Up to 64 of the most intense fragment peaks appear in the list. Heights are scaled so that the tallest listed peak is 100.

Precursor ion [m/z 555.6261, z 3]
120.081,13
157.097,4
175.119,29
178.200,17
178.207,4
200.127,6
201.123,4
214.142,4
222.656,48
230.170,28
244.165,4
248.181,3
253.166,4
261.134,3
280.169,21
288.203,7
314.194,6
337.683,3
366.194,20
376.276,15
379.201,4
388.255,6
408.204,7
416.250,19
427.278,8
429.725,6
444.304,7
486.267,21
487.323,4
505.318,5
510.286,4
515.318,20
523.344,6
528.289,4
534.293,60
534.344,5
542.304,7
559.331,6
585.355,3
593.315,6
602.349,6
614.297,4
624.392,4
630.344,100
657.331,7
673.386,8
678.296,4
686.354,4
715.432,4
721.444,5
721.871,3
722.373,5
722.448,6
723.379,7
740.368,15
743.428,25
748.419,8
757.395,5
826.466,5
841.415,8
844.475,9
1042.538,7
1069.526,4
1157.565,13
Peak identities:
y1 +R	175.119
y3 +IR	444.304
y3++	222.656
y4 +D	559.331
y4++	280.169
y5++ +D	337.683
b1 +(+229.16)-W	416.250
b2 +V	515.318
b3 +D	630.344
b4 +L	743.428
b5 +T	844.475
y2-NH3	314.194
y3-NH3	427.278
y3-NH3++	214.142
y4-NH3	542.304
y5-NH3	657.331
y6-CH4SO	757.395
b5-H2O	826.466
b7-CH4SO	1042.538
b8-CH4SO	1157.565
a1	388.255
a2	487.323
a3	602.349
a4	715.432
parent-CH4SO+++	534.293
cleaved tag	230.170
Suggested sequence: (+229.16)-WVDLTM(+15.99)DDIRR - near certain
PTMs: a TMT 6/10/11-plex tag on the N-terminus and oxidation on M6; Chemical formula: C69[13C]4H118N19[15N]O22S; Calculated monoisotopic mass: 1663.8555 Da; Error: +0.6 ppm; Explained intensity: 64%; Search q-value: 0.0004; Source protein: Phosphatidylinositol transfer protein alpha isoform (Pitpna, P53810); Observed mass: 1663.856 Da; Stretches of unproven order: I9-R10

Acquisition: Source species: Mus musculus. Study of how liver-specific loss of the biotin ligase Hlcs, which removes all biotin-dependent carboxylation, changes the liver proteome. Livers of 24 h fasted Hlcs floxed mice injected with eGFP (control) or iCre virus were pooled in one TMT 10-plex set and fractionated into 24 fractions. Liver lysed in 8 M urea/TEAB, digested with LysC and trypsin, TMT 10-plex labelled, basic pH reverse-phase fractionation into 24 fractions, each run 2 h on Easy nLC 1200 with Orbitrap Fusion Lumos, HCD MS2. Experimental condition: run type: fraction series; material: liver; genotype: Hlcs floxed; time: 24 h fasted; tmt mix: eGFP-injected control and iCre-injected Hlcs liver knockout; fraction: 3. Peptides were produced with trypsin as the protease. Tandem mass spectra were obtained on Orbitrap Fusion Lumos by means of HCD fragmentation.